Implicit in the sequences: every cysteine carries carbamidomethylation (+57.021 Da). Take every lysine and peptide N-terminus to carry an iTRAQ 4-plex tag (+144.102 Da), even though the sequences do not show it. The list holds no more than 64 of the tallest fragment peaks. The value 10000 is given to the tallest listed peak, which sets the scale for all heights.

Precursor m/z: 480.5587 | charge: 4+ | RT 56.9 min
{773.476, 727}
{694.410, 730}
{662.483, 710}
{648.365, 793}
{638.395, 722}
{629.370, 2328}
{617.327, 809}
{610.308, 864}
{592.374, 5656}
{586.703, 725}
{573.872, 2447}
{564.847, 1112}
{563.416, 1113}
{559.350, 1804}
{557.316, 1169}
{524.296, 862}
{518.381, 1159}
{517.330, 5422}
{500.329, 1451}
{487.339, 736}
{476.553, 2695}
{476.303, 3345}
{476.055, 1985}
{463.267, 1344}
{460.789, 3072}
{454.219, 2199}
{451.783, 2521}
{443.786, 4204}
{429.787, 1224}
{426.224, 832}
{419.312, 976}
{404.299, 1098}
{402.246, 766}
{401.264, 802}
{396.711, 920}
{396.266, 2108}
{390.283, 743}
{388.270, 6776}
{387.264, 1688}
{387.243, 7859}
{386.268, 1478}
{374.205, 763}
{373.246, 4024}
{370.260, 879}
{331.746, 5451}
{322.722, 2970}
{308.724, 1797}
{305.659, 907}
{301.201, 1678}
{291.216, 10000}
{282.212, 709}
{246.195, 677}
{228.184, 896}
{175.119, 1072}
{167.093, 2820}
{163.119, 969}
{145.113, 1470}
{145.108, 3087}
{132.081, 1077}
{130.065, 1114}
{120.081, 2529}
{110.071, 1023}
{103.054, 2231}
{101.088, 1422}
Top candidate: VKQELLEEVKK
Chance of being right: 99%
PTMs: only the fixed ones
Mass error: +5.6 ppm
Matched intensity: 52%
Bond coverage: 9 of 10
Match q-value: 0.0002
Protein: Vasodilator-stimulated phosphoprotein (VASP, P50552)
Species: Homo sapiens
Measured neutral mass: 1918.206 Da
Stretches of unproven order: K2-Q3
Peaks accounted for: y_1 291.216; b_4++ 387.243; y_3++ 331.746; y_6++ 517.330; b_5++ 443.786; prec-NH3++++ 476.303; y_5++ 460.789; b_3++ 322.722; prec-NH3++++ 13C 476.553; y_5-H2O++ 451.783; y_7++ 573.872; b_8++ 629.370; y_4++ 396.266; prec-H2O++++ 476.055; y_10+++ 559.350; y_4-H2O++ 387.264; b_6++ 500.329; y_2 563.416; b_7++ 564.847; int. KQ 401.264; b_4 773.476; y_8++ 638.395; y_3 662.483; y_2++ 282.212

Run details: This one is from Homo sapiens. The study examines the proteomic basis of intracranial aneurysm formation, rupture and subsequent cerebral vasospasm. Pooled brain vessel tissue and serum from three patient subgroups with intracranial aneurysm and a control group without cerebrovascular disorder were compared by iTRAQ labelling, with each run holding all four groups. Sample details: material: brain vessel tissue; groups in itraq mix: control and three intracranial aneurysm subgroups (pooled). Protease for the digest: trypsin. Instrument: LTQ Orbitrap, HCD.